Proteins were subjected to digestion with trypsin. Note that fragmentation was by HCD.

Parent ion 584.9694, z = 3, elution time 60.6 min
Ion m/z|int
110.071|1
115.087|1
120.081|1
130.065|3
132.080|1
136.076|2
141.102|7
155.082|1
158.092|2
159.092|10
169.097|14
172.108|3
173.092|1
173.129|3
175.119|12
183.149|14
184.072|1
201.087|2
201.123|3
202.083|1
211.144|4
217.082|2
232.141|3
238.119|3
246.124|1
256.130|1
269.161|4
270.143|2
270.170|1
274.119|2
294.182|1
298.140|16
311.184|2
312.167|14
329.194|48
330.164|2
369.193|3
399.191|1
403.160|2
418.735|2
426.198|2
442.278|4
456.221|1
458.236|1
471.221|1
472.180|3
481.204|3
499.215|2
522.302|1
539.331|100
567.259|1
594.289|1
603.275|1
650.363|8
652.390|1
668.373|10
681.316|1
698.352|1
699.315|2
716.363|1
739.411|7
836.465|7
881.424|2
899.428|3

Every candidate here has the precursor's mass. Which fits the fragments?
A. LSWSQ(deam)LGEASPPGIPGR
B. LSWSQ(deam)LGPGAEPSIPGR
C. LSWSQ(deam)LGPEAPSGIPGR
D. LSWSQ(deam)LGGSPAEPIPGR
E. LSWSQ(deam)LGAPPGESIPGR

Pick D, LSWSQ(deam)LGGSPAEPIPGR.

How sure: 99%
Assignments: internal PA-CO = 141.102 | internal PG = 155.082 | y1-NH3 = 158.092 | imm(W) = 159.092 | internal PA = 169.097 | internal AE-CO = 173.092 | a2 = 173.129 | y1 = 175.119 | internal PI-CO = 183.149 | internal GGS-H2O = 184.072 | internal AE = 201.087 | b2 = 201.123 | internal GGS = 202.083 | internal PI = 211.144 | internal SQ(deam) = 217.082 | y2 = 232.141 | internal SPA-H2O = 238.119 | internal SW-CO = 246.124 | internal SPA = 256.130 | y5^2+ = 270.170 | internal SW = 274.119 | internal PAE = 298.140 | y3-H2O = 311.184 | y3-NH3 = 312.167 | y3 = 329.194 | internal SQ(deam)L = 330.164 | b3-H2O = 369.193 | internal WSQ(deam) = 403.160 | y8^2+ = 418.735 | y4 = 442.278 | b4-H2O = 456.221 | y5-NH3 = 522.302 | y5 = 539.331 | b5 = 603.275 | y6-H2O = 650.363 | y6 = 668.373 | b6-H2O = 698.352 | b6 = 716.363 | y7 = 739.411 | y8 = 836.465 | b9-H2O = 899.428